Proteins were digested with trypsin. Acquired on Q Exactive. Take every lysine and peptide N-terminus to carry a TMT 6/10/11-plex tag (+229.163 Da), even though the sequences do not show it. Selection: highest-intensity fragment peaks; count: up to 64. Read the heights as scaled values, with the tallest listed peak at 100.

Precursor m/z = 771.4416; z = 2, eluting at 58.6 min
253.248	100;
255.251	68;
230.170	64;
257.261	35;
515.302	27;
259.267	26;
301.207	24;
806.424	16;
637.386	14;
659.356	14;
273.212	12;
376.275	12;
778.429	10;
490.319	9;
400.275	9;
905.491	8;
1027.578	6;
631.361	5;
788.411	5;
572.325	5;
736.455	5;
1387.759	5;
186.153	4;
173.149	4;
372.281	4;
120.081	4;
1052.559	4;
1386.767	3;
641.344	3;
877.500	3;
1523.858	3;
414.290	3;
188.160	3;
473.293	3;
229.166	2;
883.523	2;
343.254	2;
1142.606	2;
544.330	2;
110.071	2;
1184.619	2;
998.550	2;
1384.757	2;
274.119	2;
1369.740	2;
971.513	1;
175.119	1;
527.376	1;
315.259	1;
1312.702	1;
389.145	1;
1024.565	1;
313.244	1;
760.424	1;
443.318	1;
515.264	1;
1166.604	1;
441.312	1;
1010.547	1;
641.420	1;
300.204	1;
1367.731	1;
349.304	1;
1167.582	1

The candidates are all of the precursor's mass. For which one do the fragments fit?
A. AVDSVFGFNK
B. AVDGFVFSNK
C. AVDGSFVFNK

C, sequence AVDGSFVFNK.

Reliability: almost certain
Annotated peaks:
immonium F 120.08
tag ion 230.17
a1 273.21
b1 301.21
a2 372.28
y1 376.28
b2 400.28
y2-17 473.29
y2 490.32
b3 515.30
a4 544.33
b4 572.33
a5 631.36
y3 637.39
b5-18 641.34
b5 659.36
y4 736.46
a6 778.43
b6-18 788.41
b6 806.42
a7 877.50
y5 883.52
b7 905.49
y7-17 1010.55
a8 1024.57
y7 1027.58
b8 1052.56
y8 1142.61
b9 1166.60